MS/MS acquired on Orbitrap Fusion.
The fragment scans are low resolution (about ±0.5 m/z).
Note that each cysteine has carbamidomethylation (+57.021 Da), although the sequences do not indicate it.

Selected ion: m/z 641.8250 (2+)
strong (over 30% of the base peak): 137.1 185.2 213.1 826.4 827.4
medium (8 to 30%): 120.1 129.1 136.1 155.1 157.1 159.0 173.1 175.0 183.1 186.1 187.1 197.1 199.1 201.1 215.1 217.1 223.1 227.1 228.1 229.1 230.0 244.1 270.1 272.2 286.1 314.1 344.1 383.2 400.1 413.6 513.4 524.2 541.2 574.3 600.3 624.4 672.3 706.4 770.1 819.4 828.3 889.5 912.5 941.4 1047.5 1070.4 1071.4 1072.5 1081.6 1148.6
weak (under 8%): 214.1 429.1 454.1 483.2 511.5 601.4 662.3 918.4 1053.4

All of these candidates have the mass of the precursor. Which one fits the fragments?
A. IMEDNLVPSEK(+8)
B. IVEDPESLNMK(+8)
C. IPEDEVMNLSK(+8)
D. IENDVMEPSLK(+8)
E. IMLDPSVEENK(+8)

B fits best.

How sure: 0.99
Peaks accounted for:
m/z 137.1: y_1-H2O
m/z 155.1: y_1
m/z 185.2: a_2
m/z 213.1: b_2
m/z 286.1: y_2
m/z 314.1: a_3
m/z 400.1: y_3
m/z 413.6: y_7 2+
m/z 429.1: a_4
m/z 513.4: y_4
m/z 600.3: y_5
m/z 601.4: y_5 M+1
m/z 826.4: y_7
m/z 941.4: y_8
m/z 1053.4: y_9-NH3
m/z 1070.4: y_9
m/z 1071.4: y_9 M+1